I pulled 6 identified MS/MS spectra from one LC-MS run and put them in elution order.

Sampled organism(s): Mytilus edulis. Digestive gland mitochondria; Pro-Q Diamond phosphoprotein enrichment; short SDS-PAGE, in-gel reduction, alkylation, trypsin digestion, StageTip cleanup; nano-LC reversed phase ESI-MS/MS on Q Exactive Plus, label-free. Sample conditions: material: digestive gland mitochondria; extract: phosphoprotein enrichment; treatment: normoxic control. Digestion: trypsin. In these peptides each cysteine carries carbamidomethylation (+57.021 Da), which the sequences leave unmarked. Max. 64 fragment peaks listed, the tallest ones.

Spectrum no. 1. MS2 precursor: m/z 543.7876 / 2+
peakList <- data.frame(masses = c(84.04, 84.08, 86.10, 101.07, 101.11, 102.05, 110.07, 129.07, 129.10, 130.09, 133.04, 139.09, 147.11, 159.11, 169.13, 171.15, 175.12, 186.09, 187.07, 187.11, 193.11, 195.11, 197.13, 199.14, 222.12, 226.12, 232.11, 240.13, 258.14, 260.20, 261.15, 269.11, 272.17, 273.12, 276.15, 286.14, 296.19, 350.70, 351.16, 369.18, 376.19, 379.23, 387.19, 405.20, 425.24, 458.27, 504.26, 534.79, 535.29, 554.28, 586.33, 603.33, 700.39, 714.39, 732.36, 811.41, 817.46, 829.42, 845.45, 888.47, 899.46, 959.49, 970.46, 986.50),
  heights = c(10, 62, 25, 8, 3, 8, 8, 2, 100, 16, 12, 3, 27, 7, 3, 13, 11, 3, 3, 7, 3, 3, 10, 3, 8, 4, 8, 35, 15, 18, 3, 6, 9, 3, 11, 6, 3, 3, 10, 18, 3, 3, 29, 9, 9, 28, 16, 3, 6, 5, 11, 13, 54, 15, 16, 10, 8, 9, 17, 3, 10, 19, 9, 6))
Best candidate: EKEPVVEEK
ID confidence: 99%
Modified residues: none
Ion assignments: 147.11 (y1), 276.15 (y2), 405.20 (y3), 504.26 (y4), 603.33 (y5), 700.39 (y6), 350.70 (y6^2+), 829.42 (y7), 258.14 (b2), 387.19 (b3), 811.41 (b7), 129.10 (y1-H2O), 130.09 (y1-NH3), 240.13 (b2-H2O), 369.18 (b3-H2O), 102.05 (a1), 534.79 (precursor-H2O^2+), 296.19 (internal-PVV), 425.24 (internal-EPVV), 554.28 (internal-PVVEE), 84.04 (imm. E-H2O), 84.08 (imm. K-NH3), 101.11 (imm. K)

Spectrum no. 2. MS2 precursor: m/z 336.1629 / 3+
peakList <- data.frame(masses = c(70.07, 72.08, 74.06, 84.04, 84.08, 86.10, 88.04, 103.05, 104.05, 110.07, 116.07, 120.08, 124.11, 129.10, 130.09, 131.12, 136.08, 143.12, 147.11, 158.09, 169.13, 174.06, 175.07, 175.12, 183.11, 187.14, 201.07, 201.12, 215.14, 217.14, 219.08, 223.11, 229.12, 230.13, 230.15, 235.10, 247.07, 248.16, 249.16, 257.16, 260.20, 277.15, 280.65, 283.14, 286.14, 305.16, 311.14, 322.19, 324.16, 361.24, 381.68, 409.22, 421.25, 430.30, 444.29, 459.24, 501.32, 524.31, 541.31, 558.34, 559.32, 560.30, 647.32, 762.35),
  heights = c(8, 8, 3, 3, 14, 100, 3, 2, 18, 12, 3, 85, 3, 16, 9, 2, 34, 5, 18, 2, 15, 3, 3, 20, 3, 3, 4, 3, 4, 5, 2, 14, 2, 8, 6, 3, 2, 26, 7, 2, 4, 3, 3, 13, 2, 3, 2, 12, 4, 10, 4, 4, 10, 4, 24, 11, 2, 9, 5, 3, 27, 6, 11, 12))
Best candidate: LMDSTHFR
ID confidence: 99%
Modified residues: none
Ion assignments: 175.12 (y1), 322.19 (y2), 459.24 (y3), 230.13 (y3^2+), 560.30 (y4), 280.65 (y4^2+), 647.32 (y5), 324.16 (y5^2+), 762.35 (y6), 381.68 (y6^2+), 158.09 (y1-NH3), 305.16 (y2-NH3), 217.14 (a2), 219.08 (internal-MD-CO), 247.07 (internal-MD), 74.06 (imm. T), 86.10 (imm. L/I), 88.04 (imm. D), 104.05 (imm. M), 110.07 (imm. H), 120.08 (imm. F)

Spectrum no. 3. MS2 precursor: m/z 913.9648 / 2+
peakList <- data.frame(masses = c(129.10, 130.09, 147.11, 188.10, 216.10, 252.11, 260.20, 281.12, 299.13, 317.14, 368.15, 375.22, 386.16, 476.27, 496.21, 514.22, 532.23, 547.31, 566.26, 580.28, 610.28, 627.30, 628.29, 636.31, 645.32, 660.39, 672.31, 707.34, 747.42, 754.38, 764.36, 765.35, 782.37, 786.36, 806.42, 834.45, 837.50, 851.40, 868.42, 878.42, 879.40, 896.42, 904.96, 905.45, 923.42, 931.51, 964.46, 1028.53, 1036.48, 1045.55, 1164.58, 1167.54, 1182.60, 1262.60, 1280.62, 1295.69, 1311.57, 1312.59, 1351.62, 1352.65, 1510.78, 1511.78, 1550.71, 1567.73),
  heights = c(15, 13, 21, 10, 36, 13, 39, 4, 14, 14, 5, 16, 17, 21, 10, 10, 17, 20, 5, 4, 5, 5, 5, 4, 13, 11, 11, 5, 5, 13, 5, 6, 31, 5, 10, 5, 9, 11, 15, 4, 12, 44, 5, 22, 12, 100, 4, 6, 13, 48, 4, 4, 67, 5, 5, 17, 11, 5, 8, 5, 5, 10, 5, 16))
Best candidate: NTTSQIHNPSSLATDLK
ID confidence: 99%
Modified residues: none
Ion assignments: 147.11 (y1), 260.20 (y2), 375.22 (y3), 476.27 (y4), 547.31 (y5), 660.39 (y6), 747.42 (y7), 834.45 (y8), 931.51 (y9), 1045.55 (y10), 1182.60 (y11), 1295.69 (y12), 1510.78 (y14), 806.42 (y15^2+), 216.10 (b2), 317.14 (b3), 532.23 (b5), 645.32 (b6), 782.37 (b7), 896.42 (b8), 1167.54 (b11), 1280.62 (b12), 1567.73 (b15), 129.10 (y1-H2O), 130.09 (y1-NH3), 1028.53 (y10-NH3), 299.13 (b3-H2O), 386.16 (b4-H2O), 514.22 (b5-H2O), 627.30 (b6-H2O), 628.29 (b6-NH3), 764.36 (b7-H2O), 765.35 (b7-NH3), 879.40 (b8-NH3), 1262.60 (b12-H2O), 1550.71 (b15-NH3), 188.10 (a2), 754.38 (a7), 868.42 (a8), 904.96 (precursor-H2O^2+), 905.45 (precursor-NH3^2+), 252.11 (internal-HN)

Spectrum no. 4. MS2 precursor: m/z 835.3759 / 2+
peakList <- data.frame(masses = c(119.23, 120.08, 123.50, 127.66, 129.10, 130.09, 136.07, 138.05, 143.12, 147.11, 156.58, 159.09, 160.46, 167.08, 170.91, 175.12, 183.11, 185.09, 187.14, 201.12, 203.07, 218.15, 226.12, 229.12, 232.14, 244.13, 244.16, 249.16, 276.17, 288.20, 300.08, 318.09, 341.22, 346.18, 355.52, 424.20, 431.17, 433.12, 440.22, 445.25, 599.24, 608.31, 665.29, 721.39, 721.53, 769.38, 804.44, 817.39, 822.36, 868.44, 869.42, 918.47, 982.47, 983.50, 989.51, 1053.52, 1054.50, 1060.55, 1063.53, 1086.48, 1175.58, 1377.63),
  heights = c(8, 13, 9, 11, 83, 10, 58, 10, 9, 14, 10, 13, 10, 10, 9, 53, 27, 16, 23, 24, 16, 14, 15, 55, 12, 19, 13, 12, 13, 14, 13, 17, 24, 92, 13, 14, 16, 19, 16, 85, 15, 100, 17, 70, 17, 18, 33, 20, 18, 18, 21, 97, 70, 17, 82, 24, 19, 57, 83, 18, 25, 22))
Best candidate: LDSDDAANM[+15.9949]LYVNGR
ID confidence: 99%
Modified residues: oxidation on M9
Ion assignments: 175.12 (y1), 232.14 (y2), 346.18 (y3), 445.25 (y4), 608.31 (y5), 721.39 (y6), 982.47 (y8), 1053.52 (y9), 229.12 (b2), 431.17 (b4), 918.47 (y8-CH4SO), 989.51 (y9-CH4SO), 1060.55 (y10-CH4SO), 1377.63 (y13-CH4SO), 201.12 (a2), 300.08 (internal-DSD-H2O), 318.09 (internal-DSD), 433.12 (internal-DSDD), 136.07 (imm. Y)

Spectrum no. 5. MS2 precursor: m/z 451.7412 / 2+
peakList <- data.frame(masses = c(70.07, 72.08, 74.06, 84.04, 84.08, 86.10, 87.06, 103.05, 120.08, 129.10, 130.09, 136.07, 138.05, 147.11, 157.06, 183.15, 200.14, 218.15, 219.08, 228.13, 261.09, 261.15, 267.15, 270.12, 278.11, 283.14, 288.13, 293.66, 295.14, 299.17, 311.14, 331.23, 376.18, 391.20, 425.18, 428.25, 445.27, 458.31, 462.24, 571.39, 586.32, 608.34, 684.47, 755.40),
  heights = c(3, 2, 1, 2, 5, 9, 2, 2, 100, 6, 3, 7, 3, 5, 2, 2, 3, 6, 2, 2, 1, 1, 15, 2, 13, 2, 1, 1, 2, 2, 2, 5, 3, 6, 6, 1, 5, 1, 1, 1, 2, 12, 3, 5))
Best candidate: FFYNLAK
ID confidence: 99%
Modified residues: none
Ion assignments: 147.11 (y1), 218.15 (y2), 331.23 (y3), 445.27 (y4), 608.34 (y5), 755.40 (y6), 295.14 (b2), 129.10 (y1-H2O), 130.09 (y1-NH3), 200.14 (y2-H2O), 428.25 (y4-NH3), 267.15 (a2), 228.13 (internal-NL), 278.11 (internal-YN), 283.14 (internal-FY-CO), 299.17 (internal-NLA), 311.14 (internal-FY), 391.20 (internal-YNL), 425.18 (internal-FYN), 462.24 (internal-YNLA), 84.08 (imm. K-NH3), 86.10 (imm. L/I), 87.06 (imm. N), 120.08 (imm. F), 136.07 (imm. Y)

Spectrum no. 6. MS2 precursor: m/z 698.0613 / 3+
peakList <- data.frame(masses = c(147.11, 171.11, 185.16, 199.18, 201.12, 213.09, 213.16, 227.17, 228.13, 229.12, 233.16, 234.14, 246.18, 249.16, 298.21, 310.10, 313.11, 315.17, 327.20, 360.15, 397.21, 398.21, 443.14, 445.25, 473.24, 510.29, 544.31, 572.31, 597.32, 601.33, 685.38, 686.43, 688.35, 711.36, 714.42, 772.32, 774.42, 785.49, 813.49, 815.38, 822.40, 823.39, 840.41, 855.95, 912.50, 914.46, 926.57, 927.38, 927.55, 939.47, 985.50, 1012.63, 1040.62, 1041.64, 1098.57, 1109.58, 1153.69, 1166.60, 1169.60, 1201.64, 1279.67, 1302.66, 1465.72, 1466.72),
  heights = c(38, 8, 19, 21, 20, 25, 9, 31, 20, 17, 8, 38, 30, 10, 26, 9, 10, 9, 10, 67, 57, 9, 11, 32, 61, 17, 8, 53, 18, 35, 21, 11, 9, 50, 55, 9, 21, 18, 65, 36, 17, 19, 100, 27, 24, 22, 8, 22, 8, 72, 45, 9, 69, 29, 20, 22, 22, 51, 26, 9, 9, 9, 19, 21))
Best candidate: KIPDFIVLGGLVENSLYSK
ID confidence: 99%
Modified residues: none
Ion assignments: 147.11 (y1), 234.14 (y2), 397.21 (y3), 510.29 (y4), 597.32 (y5), 711.36 (y6), 840.41 (y7), 939.47 (y8), 1109.58 (y10), 1166.60 (y11), 601.33 (b5), 714.42 (b6), 813.49 (b7), 926.57 (b8), 1040.62 (b10), 1153.69 (b11), 822.40 (y7-H2O), 823.39 (y7-NH3), 686.43 (a6), 785.49 (a7), 171.11 (internal-LG), 185.16 (internal-IV-CO), 201.12 (internal-SL), 213.09 (internal-PD), 213.16 (internal-IV), 228.13 (internal-LGG), 229.12 (internal-VE), 315.17 (internal-NSL), 327.20 (internal-VLGG), 360.15 (internal-PDF), 473.24 (internal-IPDF), 572.31 (internal-PDFIV)